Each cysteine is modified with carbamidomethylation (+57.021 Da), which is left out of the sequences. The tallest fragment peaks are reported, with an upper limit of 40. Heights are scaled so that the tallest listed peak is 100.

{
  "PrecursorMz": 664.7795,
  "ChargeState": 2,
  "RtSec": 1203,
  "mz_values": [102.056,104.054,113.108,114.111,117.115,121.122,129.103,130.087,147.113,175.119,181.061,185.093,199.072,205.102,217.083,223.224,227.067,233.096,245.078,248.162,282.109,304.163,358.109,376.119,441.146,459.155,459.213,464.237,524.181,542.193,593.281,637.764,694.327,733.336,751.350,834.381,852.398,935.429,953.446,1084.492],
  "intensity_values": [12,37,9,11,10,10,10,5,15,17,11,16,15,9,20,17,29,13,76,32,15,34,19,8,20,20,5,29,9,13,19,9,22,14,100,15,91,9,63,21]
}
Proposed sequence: EDMTTGTESETK
Estimated confidence: firm, 99%
Intensity explained: 76%
Bonds covered: 9 of 11
Organism: Homo sapiens
Measured neutral mass: 1327.544 Da
Order not shown by the fragments: E1-D2, S9-E10
Assigned peaks:
m/z 751.350: y7+
m/z 852.398: y8+
m/z 245.078: b2+
m/z 953.446: y9+
m/z 104.054: Imm-M
m/z 248.162: y2+
m/z 464.237: y4+
m/z 227.067: b2-H2O+
m/z 694.327: y6+
m/z 1084.492: y10+
m/z 217.083: a2+
m/z 459.155: b4-H2O+
m/z 358.109: b3-H2O+
m/z 593.281: y5+
m/z 834.381: y8-H2O+
m/z 147.113: y1+
m/z 733.336: y7-H2O+
m/z 233.096: internal MT
m/z 102.056: a1+
m/z 129.103: y1-H2O+
m/z 935.429: y9-H2O+
m/z 205.102: internal MT-CO
m/z 376.119: b3+
m/z 130.087: y1-NH3+

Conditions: Origin (species): Homo sapiens. Sample details: material: kidney tissue; method: LC-MS/MS, Q Exactive HF. The fragmentation method was HCD.